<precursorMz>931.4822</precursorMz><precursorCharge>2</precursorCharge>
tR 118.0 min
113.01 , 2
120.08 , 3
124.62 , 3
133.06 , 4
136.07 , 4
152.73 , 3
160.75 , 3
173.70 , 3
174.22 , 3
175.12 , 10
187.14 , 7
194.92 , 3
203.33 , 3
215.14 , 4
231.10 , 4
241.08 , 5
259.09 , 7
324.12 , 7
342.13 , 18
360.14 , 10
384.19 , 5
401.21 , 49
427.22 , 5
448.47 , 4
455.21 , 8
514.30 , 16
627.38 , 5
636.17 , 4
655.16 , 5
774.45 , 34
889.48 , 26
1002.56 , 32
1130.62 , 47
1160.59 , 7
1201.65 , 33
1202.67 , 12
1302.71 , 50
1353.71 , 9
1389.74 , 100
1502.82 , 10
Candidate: EETLSTAQLDFLLPER (prob. 99%)
PTMs: none | Molecular formula: C82H132N20O29 | Theoretical neutral mass: 1860.9469 Da | Bond coverage: 13 of 15 | Source protein: Threonine--tRNA ligase (thrS, P67584)
Peaks accounted for:
175.12,y1+
401.21,y3+
514.30,y4+
627.38,y5+
774.45,y6+
889.48,y7+
1002.56,y8+
1130.62,y9+
1201.65,y10+
1302.71,y11+
1389.74,y12+
1502.82,y13+
259.09,b2+
360.14,b3+
384.19,y3-NH3+
241.08,b2-H2O+
342.13,b3-H2O+
455.21,b4-H2O+
231.10,a2+
120.08,immonium F

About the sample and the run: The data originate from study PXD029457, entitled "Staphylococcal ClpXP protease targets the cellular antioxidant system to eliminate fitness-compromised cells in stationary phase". The biological source of the sample is Staphylococcus aureus. Cleaved with trypsin. Source instrument: Orbitrap Fusion Lumos.